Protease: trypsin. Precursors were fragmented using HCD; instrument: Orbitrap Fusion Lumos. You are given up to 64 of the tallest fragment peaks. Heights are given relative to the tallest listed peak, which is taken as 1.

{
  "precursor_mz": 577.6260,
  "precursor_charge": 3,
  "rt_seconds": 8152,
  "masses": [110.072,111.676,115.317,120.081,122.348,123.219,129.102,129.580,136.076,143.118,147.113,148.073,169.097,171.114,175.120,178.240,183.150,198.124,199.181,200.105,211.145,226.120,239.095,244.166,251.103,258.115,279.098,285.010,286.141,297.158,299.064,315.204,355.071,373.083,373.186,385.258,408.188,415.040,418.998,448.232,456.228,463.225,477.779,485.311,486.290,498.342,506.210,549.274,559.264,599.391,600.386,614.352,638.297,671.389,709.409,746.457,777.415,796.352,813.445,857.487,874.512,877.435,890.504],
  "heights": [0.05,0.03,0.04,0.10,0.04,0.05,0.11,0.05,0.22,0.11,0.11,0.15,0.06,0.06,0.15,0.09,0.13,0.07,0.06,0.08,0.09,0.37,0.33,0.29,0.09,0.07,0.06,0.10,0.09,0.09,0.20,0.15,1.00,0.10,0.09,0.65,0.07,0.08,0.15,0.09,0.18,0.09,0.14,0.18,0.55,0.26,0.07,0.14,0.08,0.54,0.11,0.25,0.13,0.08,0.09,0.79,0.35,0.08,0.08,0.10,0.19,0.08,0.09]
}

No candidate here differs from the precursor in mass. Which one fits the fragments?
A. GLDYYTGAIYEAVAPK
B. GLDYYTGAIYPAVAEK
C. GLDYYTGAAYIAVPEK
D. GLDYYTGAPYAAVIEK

Choice A (GLDYYTGAIYEAVAPK). b and y ions matched in the spectrum: 9 for A, 6 for B, 4 for C and 4 for D.

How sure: 99%
Peak assignments: y7 777.415 | y2 244.166 | y6 614.352 | imm Y 136.076 | y5 485.311 | y3 315.204 | a2 143.118 | y1 147.113 | y1-H2O 129.102 | b3 286.141 | y8 890.504 | b2 171.114